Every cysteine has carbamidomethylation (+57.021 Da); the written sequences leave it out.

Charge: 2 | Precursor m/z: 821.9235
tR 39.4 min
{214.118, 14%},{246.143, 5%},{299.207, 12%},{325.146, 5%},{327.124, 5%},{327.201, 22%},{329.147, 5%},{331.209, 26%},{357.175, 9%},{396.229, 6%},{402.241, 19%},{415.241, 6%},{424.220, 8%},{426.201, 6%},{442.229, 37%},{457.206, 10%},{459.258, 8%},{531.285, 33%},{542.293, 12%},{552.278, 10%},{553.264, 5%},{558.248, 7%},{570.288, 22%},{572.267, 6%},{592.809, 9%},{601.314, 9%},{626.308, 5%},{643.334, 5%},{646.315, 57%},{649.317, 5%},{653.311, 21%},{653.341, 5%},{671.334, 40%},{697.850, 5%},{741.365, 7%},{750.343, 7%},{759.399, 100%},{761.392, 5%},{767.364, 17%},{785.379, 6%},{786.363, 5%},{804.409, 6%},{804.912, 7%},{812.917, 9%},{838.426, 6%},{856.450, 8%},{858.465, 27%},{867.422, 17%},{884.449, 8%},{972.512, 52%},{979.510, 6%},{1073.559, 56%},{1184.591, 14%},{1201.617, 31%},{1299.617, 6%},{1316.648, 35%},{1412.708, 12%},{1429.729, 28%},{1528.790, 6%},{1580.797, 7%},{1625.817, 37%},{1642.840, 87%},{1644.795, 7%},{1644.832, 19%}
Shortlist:
1. GGVLDQTNVLDEAGVR	99%
Modifications: none; Theoretical neutral mass: 1641.8322 Da; Error: +0.1 ppm; Explained intensity: 78%; Bond coverage: 12 of 15; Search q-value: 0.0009; From protein: Large ribosomal subunit protein uL10 (rplJ, B8GZW1); Organism: Caulobacter vibrioides; Observed mass: 1641.832 Da; Termini: one end was not made by the enzyme
Marked peaks:
| m/z | ion |
|---|---|
| 214.118 | b3+ |
| 299.207 | a4+ |
| 327.201 | b4+ |
| 331.209 | y3+ |
| 357.175 | int LDQ |
| 402.241 | y4+ |
| 424.220 | b5-H2O+ |
| 442.229 | b5+ |
| 531.285 | y5+ |
| 542.293 | a6+ |
| 552.278 | b6-H2O+ |
| 553.264 | b6-NH3+ |
| 570.288 | b6+ |
| 601.314 | y11++ |
| 646.315 | y6+ |
| 671.334 | b7+ |
| 759.399 | y7+ |
| 767.364 | b8-H2O+ |
| 785.379 | b8+ |
| 812.917 | parent-H2O++ |
| 856.450 | a9+ |
| 858.465 | y8+ |
| 867.422 | b9-NH3+ |
| 884.449 | b9+ |
| 972.512 | y9+ |
| 1073.559 | y10+ |
| 1184.591 | y11-NH3+ |
| 1201.617 | y11+ |
| 1299.617 | y12-NH3+ |
| 1316.648 | y12+ |
| 1412.708 | y13-NH3+ |
| 1429.729 | y13+ |
| 1528.790 | y14+ |
| 1642.840 | parent+ |

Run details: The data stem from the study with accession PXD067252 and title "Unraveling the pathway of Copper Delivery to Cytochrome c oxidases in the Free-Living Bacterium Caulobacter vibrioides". The sample material stems from Caulobacter vibrioides NA1000. Recorded for this sample: strain: NA1000; material: whole cells. The proteins had been digested by trypsin. Instrument = timsTOF Pro.